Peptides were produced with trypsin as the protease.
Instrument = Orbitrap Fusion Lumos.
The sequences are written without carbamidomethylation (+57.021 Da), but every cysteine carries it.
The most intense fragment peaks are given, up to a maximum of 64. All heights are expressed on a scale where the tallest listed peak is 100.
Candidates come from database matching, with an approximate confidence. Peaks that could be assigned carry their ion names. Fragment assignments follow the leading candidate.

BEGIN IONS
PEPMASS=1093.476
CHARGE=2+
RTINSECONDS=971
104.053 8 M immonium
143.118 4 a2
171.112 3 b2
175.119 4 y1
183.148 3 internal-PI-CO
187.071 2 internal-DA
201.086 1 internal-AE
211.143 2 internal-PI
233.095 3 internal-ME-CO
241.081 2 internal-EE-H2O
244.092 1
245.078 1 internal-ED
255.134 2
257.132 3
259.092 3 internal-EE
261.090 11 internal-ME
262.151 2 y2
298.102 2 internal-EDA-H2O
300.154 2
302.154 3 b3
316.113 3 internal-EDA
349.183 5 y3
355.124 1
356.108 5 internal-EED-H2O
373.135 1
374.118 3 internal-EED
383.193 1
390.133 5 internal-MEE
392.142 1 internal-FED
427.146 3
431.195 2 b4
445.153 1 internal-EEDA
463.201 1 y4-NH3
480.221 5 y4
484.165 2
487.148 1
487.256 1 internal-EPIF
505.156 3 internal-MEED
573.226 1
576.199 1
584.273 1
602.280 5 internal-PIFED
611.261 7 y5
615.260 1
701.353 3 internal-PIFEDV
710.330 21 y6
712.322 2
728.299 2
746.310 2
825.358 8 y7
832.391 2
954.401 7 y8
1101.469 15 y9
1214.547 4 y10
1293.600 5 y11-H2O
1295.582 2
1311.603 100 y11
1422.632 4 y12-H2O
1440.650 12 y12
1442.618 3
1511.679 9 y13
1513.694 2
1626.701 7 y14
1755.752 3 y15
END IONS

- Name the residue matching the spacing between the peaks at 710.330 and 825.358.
  The separation is 115.028, consistent with aspartate (D) at residue mass 115.027.

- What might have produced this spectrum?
  GLMEEDAEPIFEDVMMSSR (99%)

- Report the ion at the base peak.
  Assignment for m/z 1311.603: y11, i.e. the last 11 residues (PIFEDVMMSSR), charge 1+.